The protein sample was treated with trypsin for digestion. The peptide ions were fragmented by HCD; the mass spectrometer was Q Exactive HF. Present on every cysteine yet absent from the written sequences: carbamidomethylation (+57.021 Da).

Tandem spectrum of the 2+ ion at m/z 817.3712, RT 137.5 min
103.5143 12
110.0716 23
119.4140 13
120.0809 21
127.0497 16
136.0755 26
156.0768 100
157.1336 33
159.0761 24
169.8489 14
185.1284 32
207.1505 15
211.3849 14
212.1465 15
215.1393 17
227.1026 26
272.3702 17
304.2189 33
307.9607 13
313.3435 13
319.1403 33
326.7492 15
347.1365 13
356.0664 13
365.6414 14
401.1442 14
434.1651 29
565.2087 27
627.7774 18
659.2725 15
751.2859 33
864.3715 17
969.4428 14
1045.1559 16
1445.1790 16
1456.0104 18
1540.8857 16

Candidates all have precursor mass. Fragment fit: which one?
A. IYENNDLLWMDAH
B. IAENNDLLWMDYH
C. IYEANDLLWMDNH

IAENNDLLWMDYH (B).

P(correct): 99%
Labelled peaks: 110.0716: imm H | 136.0755: imm Y | 156.0768: y1 | 157.1336: a2 | 185.1284: b2 | 319.1403: y2 | 434.1651: y3 | 565.2087: y4 | 751.2859: y5 | 864.3715: y6